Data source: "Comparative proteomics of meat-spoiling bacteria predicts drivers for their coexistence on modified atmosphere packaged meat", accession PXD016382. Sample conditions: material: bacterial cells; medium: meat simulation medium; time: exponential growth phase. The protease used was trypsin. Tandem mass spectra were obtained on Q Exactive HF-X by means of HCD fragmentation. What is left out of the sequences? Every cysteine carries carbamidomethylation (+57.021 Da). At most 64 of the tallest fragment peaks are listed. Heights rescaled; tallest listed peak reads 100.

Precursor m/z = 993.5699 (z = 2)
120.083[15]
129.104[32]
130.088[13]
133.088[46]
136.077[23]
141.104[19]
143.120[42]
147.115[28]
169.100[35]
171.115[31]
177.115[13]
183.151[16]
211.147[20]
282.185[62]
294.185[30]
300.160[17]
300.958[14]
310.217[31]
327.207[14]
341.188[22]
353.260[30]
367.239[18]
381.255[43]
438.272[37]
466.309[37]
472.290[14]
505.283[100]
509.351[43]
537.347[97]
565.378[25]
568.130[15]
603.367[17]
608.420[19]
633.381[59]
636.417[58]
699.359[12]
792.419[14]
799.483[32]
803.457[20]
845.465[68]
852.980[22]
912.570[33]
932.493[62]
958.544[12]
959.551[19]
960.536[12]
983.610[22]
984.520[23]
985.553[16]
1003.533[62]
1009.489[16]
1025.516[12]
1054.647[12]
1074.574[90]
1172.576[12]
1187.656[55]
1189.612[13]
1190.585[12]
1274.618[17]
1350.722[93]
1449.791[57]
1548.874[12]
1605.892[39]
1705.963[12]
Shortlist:
1. APIVGVVYLAASPDKPNFK (prob. 99%)
PTMs: none
Elemental formula: C94H148N22O25
Calculated mass: 1985.0986 Da
Precursor error: +13.4 ppm
Share of listed intensity explained: 77%
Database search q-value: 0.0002
Protein: Biotin carboxyl carrier protein of acetyl-CoA carboxylase (accB, A0AAW9K7F7)
Protein positions: 85-103
Organism: Carnobacterium maltaromaticum
Residues the ladder does not order: A1-P2, P13-D14, P16-N17
Ion assignments:
147.115: y1
294.185: y2
505.283: y4
633.381: y5
845.465: y7
932.493: y8
1003.533: y9
1074.574: y10
1187.656: y11
1350.722: y12
1449.791: y13
1548.874: y14
1605.892: y15
852.980: y16^2+
169.100: b2
282.185: b3
381.255: b4
537.347: b6
636.417: b7
799.483: b8
912.570: b9
983.610: b10
1054.647: b11
129.104: y1-H2O
130.088: y1-NH3
141.104: a2
353.260: a4
509.351: a6
608.420: a7
183.151: int PI-CO
211.147: int PI
310.217: int PIV
341.188: int PDK
367.239: int PIVG
466.309: int PIVGV
565.378: int PIVGVV
699.359: int PDKPNF
120.083: Imm-F
136.077: Imm-Y